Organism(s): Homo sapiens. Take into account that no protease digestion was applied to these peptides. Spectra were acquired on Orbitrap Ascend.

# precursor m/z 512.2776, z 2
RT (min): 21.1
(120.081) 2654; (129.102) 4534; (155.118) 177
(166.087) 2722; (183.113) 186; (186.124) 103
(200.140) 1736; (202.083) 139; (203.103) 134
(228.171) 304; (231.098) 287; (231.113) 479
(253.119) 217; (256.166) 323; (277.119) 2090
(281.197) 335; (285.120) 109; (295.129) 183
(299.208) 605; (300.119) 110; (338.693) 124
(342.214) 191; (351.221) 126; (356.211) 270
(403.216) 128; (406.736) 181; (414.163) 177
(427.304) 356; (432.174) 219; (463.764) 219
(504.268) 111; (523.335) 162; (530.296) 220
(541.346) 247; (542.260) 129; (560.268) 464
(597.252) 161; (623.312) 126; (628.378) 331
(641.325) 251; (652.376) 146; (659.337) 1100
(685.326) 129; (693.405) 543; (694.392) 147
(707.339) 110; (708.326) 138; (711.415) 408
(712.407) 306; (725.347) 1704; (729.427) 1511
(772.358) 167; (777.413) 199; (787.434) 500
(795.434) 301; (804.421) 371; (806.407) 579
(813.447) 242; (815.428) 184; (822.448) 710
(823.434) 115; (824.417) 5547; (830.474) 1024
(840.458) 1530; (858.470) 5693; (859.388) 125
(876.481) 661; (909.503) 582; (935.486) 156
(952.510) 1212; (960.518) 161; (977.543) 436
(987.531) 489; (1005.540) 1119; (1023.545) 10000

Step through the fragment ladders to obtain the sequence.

At charge 2+, a precursor m/z of 512.2776 gives a neutral mass of 1022.541 Da.

y-ion series, C-terminus onward, starting at 19.018 (water plus a proton):
y1 166.087: +147.069 = F
y2 295.129: +129.042 = E
y? 597.252: +302.123 = an unresolved gap
y? 725.347: +128.095 = K
y? 824.417: +99.070 = V
y? 952.510: +128.093 = K
From the last y ion up to MH+: 71.04 = A

b ladder from the N-terminus, baseline proton = 1.007:
b2 200.140: +199.133 = a gap that could be A + K
b3 299.208: +99.068 = V
b4 427.304: +128.096 = K
b5 541.346: +114.042 = N
b6 628.378: +87.032 = S
b7 729.427: +101.049 = T
b8 858.470: +129.043 = E
The whole peptide (MH+ - H2O) lies 147.07 above the last b ion, matching F

The match is AKVKNSTEF (calculated mass 1022.540 Da).

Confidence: secure
Ions assigned: 120.081 = immonium F; 166.087 = y1; 183.113 = b2-NH3; 200.140 = b2; 202.083 = internal NS; 203.103 = internal TE-CO; 228.171 = internal KV; 231.098 = internal TE; 277.119 = y2-H2O; 281.197 = b3-H2O; 295.129 = y2; 299.208 = b3; 342.214 = internal VKN; 356.211 = b7-H2O^2; 427.304 = b4; 432.174 = internal NSTE; 523.335 = b5-H2O; 541.346 = b5; 597.252 = y5; 628.378 = b6; 707.339 = y6-H2O; 708.326 = y6-NH3; 711.415 = b7-H2O; 712.407 = b7-NH3; 725.347 = y6; 729.427 = b7; 806.407 = y7-H2O; 824.417 = y7; 830.474 = a8; 840.458 = b8-H2O; 858.470 = b8; 935.486 = y8-NH3; 952.510 = y8; 1023.545 = prec